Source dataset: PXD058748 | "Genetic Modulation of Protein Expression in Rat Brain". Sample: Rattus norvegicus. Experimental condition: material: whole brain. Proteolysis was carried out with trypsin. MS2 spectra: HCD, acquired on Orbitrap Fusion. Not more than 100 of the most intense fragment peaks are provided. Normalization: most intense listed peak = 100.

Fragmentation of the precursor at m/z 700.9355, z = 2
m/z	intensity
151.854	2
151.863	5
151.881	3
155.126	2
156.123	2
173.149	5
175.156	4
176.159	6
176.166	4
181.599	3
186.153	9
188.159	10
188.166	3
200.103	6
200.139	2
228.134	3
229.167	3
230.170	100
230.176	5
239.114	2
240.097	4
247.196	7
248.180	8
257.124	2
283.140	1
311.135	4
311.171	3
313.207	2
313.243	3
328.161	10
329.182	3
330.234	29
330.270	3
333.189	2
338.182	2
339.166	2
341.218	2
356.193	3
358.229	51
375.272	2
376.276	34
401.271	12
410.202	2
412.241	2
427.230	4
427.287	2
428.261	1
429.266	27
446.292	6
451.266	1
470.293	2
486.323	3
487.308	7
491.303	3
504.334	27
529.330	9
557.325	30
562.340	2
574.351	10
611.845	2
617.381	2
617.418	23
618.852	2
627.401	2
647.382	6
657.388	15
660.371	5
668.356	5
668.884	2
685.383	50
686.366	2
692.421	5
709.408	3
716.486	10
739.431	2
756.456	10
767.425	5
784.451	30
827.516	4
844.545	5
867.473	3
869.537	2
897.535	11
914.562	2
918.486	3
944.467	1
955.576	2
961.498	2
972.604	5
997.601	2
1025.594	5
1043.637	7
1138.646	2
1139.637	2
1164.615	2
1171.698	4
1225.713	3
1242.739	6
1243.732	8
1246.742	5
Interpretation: (tmt)-QAQQVIQK(tmt) (firm)
Molecular formula: C56[13C]8H111N15[15N]2O17
Bond coverage: 7 of 7
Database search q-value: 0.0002
From protein: Regulatory associated protein of MTOR, complex 1 (Rptor, D3ZDU2)
Location: 1019-1026
Organism: Rattus norvegicus
Measured neutral mass: 1399.856 Da
Residues the ladder does not order: none
Fragment ions: int. AQ = 200.103 | int. QV-CO = 200.139 | int. QV = 228.134 | intact tag = 230.170 | int. QQ = 257.124 | int. AQQ = 328.161 | a1 = 330.234 | int. QVI = 341.218 | int. QQV = 356.193 | b1 = 358.229 | y1 = 376.276 | a2 = 401.271 | b2-NH3 = 412.241 | int. AQQV = 427.230 | b2 = 429.266 | y2-H2O = 486.323 | y2-NH3 = 487.308 | y2 = 504.334 | a3 = 529.330 | b3 = 557.325 | y3 = 617.418 | a4 = 657.388 | b4-NH3 = 668.356 | b4 = 685.383 | precursor-NH3++ = 692.421 | y4 = 716.486 | a5 = 756.456 | b5-NH3 = 767.425 | b5 = 784.451 | y5-NH3 = 827.516 | y5 = 844.545 | a6 = 869.537 | b6 = 897.535 | y6-NH3 = 955.576 | y6 = 972.604 | a7 = 997.601 | b7 = 1025.594 | y7 = 1043.637